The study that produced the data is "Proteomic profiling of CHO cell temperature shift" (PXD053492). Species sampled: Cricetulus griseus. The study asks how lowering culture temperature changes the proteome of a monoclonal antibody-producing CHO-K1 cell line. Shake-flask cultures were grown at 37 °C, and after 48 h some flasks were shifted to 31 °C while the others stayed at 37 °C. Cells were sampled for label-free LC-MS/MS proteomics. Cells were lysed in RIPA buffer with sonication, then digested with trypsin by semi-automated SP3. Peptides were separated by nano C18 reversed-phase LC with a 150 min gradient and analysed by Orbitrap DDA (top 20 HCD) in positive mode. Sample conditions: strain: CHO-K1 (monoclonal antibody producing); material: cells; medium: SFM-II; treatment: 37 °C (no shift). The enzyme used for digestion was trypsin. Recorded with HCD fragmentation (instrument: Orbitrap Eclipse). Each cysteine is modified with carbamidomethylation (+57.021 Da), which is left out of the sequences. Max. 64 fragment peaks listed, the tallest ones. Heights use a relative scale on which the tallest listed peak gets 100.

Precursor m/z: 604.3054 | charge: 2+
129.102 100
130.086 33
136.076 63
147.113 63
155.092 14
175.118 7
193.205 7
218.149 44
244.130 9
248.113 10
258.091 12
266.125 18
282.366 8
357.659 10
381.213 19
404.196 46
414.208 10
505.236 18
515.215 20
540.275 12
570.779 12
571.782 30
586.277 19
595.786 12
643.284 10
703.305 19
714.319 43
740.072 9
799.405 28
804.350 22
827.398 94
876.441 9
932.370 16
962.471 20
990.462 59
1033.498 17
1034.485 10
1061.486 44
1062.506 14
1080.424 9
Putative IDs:
- GGREDQALYAK (confident)
Formula: C51H82N16O18
Backbone bonds with an ion: 6 of 10
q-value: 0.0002
Source protein: 2'-deoxynucleoside 5'-phosphate N-hydrolase 1 (Dnph1, G3HYT5)
Residues: 20-30
Organism: Cricetulus griseus
Measured neutral mass: 1206.596 Da
Fragment matches: {"y1-H2O": 129.102, "b8": 827.398, "y1": 147.113, "Imm-Y": 136.076, "b9": 990.462, "y2": 218.149, "b10": 1061.486, "b7": 714.319, "y1-NH3": 130.086, "a8": 799.405, "a9": 962.471, "b5": 515.215, "y3": 381.213, "a10": 1033.498, "parent-NH3 2+": 595.786, "b6": 643.284, "b8 2+": 414.208, "b7 2+": 357.659}
Further peaks fit a co-eluting peptide: KFNDPSDPCK/2 at m/z 604.27, with y3 404.196, b4 505.236, y6 703.305, b7 804.350, y8 932.370